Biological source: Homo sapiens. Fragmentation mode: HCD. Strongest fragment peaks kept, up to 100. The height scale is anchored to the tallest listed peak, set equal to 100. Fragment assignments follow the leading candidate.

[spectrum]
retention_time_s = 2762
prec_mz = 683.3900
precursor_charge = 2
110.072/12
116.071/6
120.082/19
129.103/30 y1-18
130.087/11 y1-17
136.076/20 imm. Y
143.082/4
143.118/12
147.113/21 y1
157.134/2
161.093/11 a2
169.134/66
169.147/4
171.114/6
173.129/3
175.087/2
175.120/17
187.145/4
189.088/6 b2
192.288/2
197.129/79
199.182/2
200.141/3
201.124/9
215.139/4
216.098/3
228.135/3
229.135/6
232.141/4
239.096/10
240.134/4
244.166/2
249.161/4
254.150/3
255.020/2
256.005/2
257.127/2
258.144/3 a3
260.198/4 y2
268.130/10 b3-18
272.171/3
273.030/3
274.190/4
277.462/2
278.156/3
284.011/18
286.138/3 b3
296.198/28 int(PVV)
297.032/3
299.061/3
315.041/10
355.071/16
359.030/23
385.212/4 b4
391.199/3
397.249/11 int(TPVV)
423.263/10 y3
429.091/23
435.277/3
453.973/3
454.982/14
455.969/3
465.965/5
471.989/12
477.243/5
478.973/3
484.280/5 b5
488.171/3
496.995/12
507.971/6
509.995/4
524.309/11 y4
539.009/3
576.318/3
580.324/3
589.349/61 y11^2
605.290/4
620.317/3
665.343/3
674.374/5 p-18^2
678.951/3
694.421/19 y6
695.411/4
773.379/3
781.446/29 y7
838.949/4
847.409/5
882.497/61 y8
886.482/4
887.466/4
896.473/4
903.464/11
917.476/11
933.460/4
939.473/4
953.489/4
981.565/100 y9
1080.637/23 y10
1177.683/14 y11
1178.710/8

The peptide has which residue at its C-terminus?
Lysine, symbol K.

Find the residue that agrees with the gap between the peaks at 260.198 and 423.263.
A residue mass of 163.063, that of tyrosine (Y), matches the observed gap of 163.065.

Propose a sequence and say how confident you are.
{"STPVVTSGLTYIK": "99%"}

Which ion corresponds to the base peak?
The peak at m/z 981.565 is assigned to y9, which represents the last 9 residues (VTSGLTYIK), charge 1+.

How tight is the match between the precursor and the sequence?
Against the calculated m/z of 683.3848, the error is +7.5 ppm.

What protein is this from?
Dual E2 ubiquitin-conjugating enzyme/E3 ubiquitin-protein ligase BIRC6 (BIRC6, Q9NR09), residues 3254 to 3266.